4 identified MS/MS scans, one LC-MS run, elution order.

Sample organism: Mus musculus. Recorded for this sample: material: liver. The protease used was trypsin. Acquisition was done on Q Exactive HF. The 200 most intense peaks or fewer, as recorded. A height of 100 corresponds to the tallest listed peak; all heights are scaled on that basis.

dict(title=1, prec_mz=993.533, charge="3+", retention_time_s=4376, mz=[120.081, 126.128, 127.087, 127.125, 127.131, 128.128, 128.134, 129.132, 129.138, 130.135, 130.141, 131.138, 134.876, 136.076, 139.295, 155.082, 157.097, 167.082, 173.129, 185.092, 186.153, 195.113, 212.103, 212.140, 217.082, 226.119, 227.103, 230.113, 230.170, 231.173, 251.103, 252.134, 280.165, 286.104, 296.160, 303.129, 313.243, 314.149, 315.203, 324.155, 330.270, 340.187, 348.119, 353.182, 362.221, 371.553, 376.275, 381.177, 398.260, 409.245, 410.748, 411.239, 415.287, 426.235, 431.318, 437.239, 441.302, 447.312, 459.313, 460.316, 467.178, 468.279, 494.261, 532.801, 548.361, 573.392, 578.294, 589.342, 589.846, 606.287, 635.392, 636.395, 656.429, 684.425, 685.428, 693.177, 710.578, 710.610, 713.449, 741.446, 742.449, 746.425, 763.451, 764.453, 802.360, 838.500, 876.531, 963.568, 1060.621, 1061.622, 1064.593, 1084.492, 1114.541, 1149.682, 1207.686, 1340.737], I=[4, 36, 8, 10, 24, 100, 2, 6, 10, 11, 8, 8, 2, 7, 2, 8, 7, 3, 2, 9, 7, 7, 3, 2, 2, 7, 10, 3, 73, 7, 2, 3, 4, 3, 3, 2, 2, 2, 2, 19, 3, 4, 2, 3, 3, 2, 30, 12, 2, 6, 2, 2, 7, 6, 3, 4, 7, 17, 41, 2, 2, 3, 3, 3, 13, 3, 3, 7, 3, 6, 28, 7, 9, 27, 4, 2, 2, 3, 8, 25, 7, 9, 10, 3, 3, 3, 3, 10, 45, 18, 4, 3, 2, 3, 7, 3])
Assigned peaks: 376.275 = y_1, 447.312 = y_2, 548.361 = y_3, 635.392 = y_4, 763.451 = y_5, 876.531 = y_6, 963.568 = y_7, 1060.621 = y_8, 1207.686 = y_9, 459.313 = b_2, 684.425 = b_4, 741.446 = b_5, 838.500 = b_6, 468.279 = b_7^2, 1064.593 = b_8, 532.801 = b_8^2, 589.342 = b_9^2, 1340.737 = b_10, 746.425 = y_5-NH3, 441.302 = b_2-H2O, 362.221 = b_5-H2O^2, 410.748 = b_6-H2O^2, 411.239 = b_6-NH3^2, 330.270 = a_1, 431.318 = a_2, 656.429 = a_4, 713.449 = a_5, 127.087 = internal GP-CO, 155.082 = internal GP, 157.097 = internal PS-CO, 167.082 = internal PS-H2O, 185.092 = internal PS, 195.113 = internal PP, 212.103 = internal TQ-H2O, 217.082 = internal DT, 226.119 = internal PQ, 227.103 = internal PE, 230.113 = internal TQ, 251.103 = internal YS, 252.134 = internal GPP, 324.155 = internal PPE, 340.187 = internal PEI, 381.177 = internal GPPE, 426.235 = internal PSLQ, 437.239 = internal PPEI, 467.178 = internal YSDT, 606.287 = internal PQGPPE, 120.081 = F immonium, 136.076 = Y immonium, 230.170 = cleaved tag, 126.128 = reporter, 127.125 = reporter, 127.131 = reporter, 128.128 = reporter, 128.134 = reporter, 129.132 = reporter, 129.138 = reporter, 130.135 = reporter, 130.141 = reporter, 131.138 = reporter, 231.173 = cleaved tag isotope, 460.316 = b_2 isotope, 589.846 = b_9^2 isotope, 636.395 = y_4 isotope, 685.428 = b_4 isotope, 742.449 = b_5 isotope, 764.453 = y_5 isotope, 1061.622 = y_8 isotope
Candidate: K(tmt)TPQGPPEIYSDTQFPSLQSTAK(tmt)
Probability: 0.98
Protein: Protein CDV3 (Cdv3, Q4VAA2) | Location: 204-226 | Observed mass: 2977.577 Da

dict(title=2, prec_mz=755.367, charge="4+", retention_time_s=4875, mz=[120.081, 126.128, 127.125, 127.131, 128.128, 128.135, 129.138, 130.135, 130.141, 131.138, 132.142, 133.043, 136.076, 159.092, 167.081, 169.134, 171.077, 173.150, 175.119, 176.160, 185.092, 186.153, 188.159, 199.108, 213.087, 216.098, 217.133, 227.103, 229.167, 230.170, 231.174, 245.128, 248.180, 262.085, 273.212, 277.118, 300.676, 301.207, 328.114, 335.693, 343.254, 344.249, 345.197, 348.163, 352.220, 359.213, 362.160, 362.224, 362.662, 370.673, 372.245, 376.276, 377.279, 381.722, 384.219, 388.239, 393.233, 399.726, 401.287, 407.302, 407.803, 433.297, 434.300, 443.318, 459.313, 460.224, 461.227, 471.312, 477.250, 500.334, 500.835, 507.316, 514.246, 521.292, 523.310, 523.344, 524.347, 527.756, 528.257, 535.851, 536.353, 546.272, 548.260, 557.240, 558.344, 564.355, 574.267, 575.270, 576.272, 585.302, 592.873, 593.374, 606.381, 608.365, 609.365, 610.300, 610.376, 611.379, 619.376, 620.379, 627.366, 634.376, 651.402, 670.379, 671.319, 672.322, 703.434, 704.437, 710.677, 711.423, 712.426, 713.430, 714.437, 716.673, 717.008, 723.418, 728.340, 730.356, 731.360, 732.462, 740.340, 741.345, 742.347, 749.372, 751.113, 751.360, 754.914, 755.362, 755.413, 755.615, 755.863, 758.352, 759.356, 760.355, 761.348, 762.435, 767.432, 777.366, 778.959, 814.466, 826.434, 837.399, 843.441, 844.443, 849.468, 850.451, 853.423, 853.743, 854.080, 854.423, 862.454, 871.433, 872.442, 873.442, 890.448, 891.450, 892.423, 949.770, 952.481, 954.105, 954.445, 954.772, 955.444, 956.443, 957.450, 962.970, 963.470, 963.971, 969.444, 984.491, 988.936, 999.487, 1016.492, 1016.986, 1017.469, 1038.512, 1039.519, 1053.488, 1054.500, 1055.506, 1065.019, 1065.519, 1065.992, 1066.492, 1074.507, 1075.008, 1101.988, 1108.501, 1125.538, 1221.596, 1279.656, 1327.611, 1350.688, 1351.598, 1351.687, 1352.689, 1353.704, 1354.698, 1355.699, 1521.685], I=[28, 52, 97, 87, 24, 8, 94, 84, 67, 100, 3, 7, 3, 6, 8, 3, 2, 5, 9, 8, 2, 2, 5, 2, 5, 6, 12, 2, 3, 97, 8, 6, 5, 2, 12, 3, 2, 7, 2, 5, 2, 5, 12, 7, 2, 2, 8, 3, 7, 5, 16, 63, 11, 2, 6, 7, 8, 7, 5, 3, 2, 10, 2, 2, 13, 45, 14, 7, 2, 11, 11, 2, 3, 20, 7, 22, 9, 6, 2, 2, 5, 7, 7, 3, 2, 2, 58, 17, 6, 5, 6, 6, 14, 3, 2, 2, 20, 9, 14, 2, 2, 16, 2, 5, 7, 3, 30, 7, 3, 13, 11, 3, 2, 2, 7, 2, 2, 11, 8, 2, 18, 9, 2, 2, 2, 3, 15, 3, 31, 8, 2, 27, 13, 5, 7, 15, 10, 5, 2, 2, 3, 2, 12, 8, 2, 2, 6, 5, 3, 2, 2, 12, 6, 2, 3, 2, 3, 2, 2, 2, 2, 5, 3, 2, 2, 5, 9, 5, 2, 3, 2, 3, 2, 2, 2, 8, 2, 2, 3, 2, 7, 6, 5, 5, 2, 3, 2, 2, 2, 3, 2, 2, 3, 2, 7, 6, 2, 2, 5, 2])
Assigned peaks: 376.276 = y_1, 523.344 = y_2, 610.376 = y_3, 711.423 = y_4, 1521.685 = y_11, 761.348 = y_11^2, 716.673 = y_16^3, 853.743 = y_20^3, 345.197 = b_1, 460.224 = b_2, 574.267 = b_3, 671.319 = b_4, 758.352 = b_5, 871.433 = b_6, 1074.507 = b_17^2, 984.491 = y_6-H2O, 1017.469 = y_15-NH3^2, 557.240 = b_3-NH3, 740.340 = b_5-H2O, 853.423 = b_6-H2O, 1065.992 = b_17-NH3^2, 546.272 = a_3, 730.356 = a_5, 843.441 = a_6, 751.113 = precursor-NH3^4, 755.362 = precursor^4, 120.081 = F immonium, 133.043 = C(cam) immonium, 230.170 = cleaved tag, 126.128 = reporter, 127.125 = reporter, 127.131 = reporter, 128.128 = reporter, 128.135 = reporter, 129.138 = reporter, 130.135 = reporter, 130.141 = reporter, 131.138 = reporter, 132.142 = reporter isotope, 231.174 = cleaved tag isotope, 377.279 = y_1 isotope, 461.227 = b_2 isotope, 524.347 = y_2 isotope, 575.270 = b_3 isotope, 576.272 = b_3 2nd isotope, 611.379 = y_3 isotope, 672.322 = b_4 isotope, 712.426 = y_4 isotope, 713.430 = y_4 2nd isotope, 714.437 = y_4 3rd isotope, 731.360 = a_5 isotope, 741.345 = b_5-H2O isotope, 742.347 = b_5-H2O 2nd isotope, 751.360 = precursor-NH3^4 isotope, 755.615 = precursor^4 isotope, 755.863 = precursor^4 2nd isotope, 759.356 = b_5 isotope, 760.355 = b_5 2nd isotope, 844.443 = a_6 isotope, 854.080 = y_20^3 isotope, 854.423 = y_20^3 2nd isotope, 872.442 = b_6 isotope, 873.442 = b_6 2nd isotope, 1066.492 = b_17-NH3^2 isotope, 1075.008 = b_17^2 isotope
Candidate: (tmt)-DDNPSLPPFERPEAEAMC(cam)TSFK(tmt) plus a sodium ion in place of a proton (+21.982 Da), site not determined
Probability: 0.90
Protein: Albumin (Alb, P07724) | Location: 131-152 | Observed mass: 3017.439 Da

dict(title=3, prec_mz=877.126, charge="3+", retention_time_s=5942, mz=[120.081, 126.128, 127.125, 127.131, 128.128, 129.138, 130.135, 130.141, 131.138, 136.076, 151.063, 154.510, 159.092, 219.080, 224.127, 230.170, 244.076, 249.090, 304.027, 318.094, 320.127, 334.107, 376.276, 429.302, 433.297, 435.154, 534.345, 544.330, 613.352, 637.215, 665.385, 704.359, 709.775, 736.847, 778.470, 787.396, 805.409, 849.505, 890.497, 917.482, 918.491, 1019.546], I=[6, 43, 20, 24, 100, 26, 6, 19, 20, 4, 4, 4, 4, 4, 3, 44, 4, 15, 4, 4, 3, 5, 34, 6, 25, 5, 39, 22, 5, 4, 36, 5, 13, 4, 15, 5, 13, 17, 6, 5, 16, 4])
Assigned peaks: 376.276 = y_1, 433.297 = y_2, 534.345 = y_3, 665.385 = y_4, 778.470 = y_5, 849.505 = y_6, 429.302 = b_2, 544.330 = b_3, 704.359 = b_4, 805.409 = b_5, 918.491 = b_6, 1019.546 = b_7, 787.396 = b_5-H2O, 890.497 = a_6, 219.080 = internal M(ox)A, 249.090 = internal TM(ox), 318.094 = internal DSD, 320.127 = internal TM(ox)A, 334.107 = internal M(ox)AD, 435.154 = internal TM(ox)AD, 230.170 = cleaved tag, 126.128 = reporter, 127.125 = reporter, 127.131 = reporter, 128.128 = reporter, 129.138 = reporter, 130.135 = reporter, 130.141 = reporter, 131.138 = reporter
Candidate: K(tmt)ADC(cam)TITM(ox)ADSDLLALMTGK(tmt)
Probability: 0.98
Protein: Sterol carrier protein 2 (Scp2, P32020) | Location: 492-511 | Observed mass: 2628.356 Da

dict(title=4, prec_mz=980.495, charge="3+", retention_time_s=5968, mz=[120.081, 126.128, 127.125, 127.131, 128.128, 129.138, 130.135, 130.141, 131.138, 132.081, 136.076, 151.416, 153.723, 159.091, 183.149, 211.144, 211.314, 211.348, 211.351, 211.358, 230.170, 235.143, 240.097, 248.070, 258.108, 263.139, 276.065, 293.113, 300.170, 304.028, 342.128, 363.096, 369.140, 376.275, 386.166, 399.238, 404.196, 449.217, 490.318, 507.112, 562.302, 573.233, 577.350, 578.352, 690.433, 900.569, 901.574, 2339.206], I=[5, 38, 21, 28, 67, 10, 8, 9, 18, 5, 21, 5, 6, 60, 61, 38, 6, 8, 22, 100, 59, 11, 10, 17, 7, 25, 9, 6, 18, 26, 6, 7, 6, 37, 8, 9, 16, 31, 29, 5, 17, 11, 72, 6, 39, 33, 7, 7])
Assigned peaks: 376.275 = y_1, 490.318 = y_2, 577.350 = y_3, 690.433 = y_4, 900.569 = y_6, 263.139 = b_2, 449.217 = b_3, 562.302 = b_4, 235.143 = a_2, 183.149 = internal PL-CO, 211.144 = internal PL, 240.097 = internal EQ-H2O, 248.070 = internal SC(cam), 258.108 = internal EQ, 276.065 = internal C(cam)D, 293.113 = internal YE, 300.170 = internal WL, 342.128 = internal DEP, 363.096 = internal SC(cam)D, 386.166 = internal QEQ, 399.238 = internal VWL, 573.233 = internal PLSC(cam)D, 136.076 = Y immonium, 159.091 = W immonium, 230.170 = cleaved tag, 126.128 = reporter, 127.125 = reporter, 127.131 = reporter, 128.128 = reporter, 129.138 = reporter, 130.135 = reporter, 130.141 = reporter, 131.138 = reporter, 578.352 = y_3 isotope, 901.574 = y_6 isotope
Candidate: YVWLVYEQEQPLSC(cam)DEPILSNK(tmt)
Probability: 0.90
Protein: Phosphatidylethanolamine-binding protein 1 (Pebp1, P70296) | Location: 120-141 | Observed mass: 2938.463 Da